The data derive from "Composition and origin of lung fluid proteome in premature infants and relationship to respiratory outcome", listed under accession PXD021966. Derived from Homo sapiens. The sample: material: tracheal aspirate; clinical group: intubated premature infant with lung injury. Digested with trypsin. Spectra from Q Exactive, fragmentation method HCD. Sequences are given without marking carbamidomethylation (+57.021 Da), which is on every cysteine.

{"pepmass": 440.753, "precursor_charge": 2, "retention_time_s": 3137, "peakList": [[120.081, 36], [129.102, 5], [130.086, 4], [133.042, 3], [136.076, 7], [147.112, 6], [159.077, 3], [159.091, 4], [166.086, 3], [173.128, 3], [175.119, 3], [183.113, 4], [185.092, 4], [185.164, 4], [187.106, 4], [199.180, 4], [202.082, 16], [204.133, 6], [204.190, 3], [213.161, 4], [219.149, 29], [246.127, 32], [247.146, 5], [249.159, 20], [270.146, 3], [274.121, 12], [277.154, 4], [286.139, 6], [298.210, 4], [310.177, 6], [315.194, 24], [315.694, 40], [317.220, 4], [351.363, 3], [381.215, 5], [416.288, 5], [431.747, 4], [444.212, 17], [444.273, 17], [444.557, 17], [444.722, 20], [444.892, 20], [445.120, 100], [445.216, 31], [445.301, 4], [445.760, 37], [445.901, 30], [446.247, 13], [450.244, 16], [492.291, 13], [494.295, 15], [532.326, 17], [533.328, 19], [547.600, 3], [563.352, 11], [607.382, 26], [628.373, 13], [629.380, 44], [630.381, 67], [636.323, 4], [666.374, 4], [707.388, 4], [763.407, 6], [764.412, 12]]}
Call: CLLLAYK
Assignment confidence: 80%
Other contenders: none
Measured neutral mass: 879.491 Da
Identified fragments:
  129.10 y_1-18
  130.09 y_1-17
  133.04 a_1
  136.08 Imm-Y
  147.11 y_1
  246.13 a_2
  274.12 b_2
  310.18 y_2
  381.22 y_3
  431.75 p-18^2+
  494.30 y_4
  607.38 y_5